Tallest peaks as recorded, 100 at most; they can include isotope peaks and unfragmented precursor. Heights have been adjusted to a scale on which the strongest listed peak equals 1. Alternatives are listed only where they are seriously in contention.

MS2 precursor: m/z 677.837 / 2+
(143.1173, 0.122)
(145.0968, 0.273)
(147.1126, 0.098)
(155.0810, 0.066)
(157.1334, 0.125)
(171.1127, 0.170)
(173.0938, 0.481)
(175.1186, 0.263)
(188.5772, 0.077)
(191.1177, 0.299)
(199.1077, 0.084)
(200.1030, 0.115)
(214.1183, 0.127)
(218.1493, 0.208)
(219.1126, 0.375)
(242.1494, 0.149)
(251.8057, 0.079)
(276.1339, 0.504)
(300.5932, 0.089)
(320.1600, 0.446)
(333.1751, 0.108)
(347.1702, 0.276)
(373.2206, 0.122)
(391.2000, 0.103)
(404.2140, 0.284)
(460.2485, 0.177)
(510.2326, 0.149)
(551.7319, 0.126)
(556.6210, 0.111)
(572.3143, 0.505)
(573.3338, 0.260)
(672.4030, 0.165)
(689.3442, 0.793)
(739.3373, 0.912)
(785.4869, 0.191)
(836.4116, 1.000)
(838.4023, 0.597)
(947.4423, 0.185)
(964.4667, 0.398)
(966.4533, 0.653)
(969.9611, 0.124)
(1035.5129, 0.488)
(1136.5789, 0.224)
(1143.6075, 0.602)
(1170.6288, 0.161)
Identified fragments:
147.1126,y1 +K
218.1493,y2 +A
333.1751,y3 +D
404.2140,y4 +A
689.3442,y7 +GEV
836.4116,y8 +F
964.4667,y9 +Q
1035.5129,y10 +A
173.0938,b2 +TA
320.1600,b3 +F
391.2000,b4 +A
947.4423,y9-NH3
155.0810,b2-H2O
145.0968,a2
347.1702,internal FAQ
Best hit: TAFAQFGEVADAK
Certainty: 99%
Lower-ranked matches: none
Modifications: none
Chemical formula: C61H91N15O20
Theoretical neutral mass: 1353.6565 Da
Share of listed intensity explained: 40%
Source protein: Organelle RRM domain-containing protein 2, mitochondrial (ORRM2, Q9FIU6)
Protein positions: 74-86

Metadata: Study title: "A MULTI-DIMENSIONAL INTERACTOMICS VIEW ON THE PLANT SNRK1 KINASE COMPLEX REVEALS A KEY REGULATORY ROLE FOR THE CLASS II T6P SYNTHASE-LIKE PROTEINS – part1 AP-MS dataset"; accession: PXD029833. Sample from Arabidopsis thaliana. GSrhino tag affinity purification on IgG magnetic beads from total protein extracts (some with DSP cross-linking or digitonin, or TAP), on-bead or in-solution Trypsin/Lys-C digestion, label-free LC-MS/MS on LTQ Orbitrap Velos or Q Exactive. Proteolytic enzyme: trypsin.